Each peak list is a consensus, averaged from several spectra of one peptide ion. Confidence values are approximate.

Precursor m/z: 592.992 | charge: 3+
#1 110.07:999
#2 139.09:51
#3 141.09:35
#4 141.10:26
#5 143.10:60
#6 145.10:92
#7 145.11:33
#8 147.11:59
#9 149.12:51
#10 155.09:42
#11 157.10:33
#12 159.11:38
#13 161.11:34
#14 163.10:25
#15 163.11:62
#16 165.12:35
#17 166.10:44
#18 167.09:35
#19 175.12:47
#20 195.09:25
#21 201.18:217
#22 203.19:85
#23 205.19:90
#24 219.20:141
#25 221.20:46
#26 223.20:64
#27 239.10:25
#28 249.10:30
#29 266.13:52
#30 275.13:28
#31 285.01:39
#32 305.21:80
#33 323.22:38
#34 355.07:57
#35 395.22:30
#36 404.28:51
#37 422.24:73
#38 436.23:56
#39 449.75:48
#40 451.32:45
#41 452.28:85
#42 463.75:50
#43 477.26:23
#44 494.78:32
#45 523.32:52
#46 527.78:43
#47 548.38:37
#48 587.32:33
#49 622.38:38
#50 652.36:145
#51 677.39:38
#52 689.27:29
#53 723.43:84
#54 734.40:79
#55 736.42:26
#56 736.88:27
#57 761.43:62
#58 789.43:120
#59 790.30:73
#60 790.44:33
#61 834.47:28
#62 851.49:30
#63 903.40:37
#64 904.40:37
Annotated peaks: [(110.07, "immonium H"), (266.13, "int. HQ"), (275.13, "int. HH"), (305.21, "whole tag"), (395.22, "b4++"), (451.32, "y1"), (452.28, "b1"), (463.75, "b5++"), (494.78, "y6++"), (523.32, "b2"), (527.78, "b6++"), (587.32, "p-NH3+++"), (622.38, "y3"), (652.36, "b3"), (723.43, "y4"), (761.43, "a4"), (789.43, "b4"), (834.47, "y5-NH3"), (851.49, "y5")]
Ranking: {"[iTRAQ8plex]-FAEHHQTGNK[iTRAQ8plex]": "99%"}
PTMs: an iTRAQ 8-plex tag on the N-terminus and an iTRAQ 8-plex tag on K10; Chemical formula: C64[13C]14H121N23[15N]2O22; Monoisotopic mass: 1775.9528 Da; Share of listed intensity explained: 47%; Backbone bonds with an ion: 8 of 9; Source protein: Glutamine--tRNA ligase (glnS, P00962); Protein's organism: Escherichia coli

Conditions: Sample organism: Escherichia coli. Fragmentation: HCD.